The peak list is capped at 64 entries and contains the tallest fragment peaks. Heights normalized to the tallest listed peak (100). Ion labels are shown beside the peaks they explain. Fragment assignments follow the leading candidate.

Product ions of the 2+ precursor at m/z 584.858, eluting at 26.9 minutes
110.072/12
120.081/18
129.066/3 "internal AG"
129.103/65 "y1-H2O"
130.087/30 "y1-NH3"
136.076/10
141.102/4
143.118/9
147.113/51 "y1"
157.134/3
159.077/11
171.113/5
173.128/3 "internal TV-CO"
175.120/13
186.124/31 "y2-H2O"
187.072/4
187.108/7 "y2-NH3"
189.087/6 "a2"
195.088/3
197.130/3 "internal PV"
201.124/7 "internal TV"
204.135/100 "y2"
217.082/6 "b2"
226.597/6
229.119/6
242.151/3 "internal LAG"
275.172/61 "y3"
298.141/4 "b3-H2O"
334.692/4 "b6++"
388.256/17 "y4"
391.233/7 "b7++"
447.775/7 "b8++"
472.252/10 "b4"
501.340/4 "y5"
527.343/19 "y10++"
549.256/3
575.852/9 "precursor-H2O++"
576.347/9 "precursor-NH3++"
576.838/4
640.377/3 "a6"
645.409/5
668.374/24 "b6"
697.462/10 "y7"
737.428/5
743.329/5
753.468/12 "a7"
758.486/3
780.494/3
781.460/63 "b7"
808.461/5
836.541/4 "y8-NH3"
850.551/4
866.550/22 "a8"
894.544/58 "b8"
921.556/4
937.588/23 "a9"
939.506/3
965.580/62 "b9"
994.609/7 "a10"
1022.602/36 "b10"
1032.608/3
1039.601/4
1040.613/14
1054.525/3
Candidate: DTVRPVILAGK
Confidence: 99%
Mods: none; Chemical formula: C52H93N15O15; Theoretical neutral mass: 1167.6976 Da; Intensity explained: 82%; Bond coverage: 8 of 10

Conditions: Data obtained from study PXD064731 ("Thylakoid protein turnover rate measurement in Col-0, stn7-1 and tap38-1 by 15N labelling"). The sample derives from Arabidopsis thaliana. The sample: strain: Col-0; genotype: wild type; treatment: 15N metabolic labelling. Cleaved with trypsin. How were the spectra acquired? On Orbitrap Exploris 240, using HCD.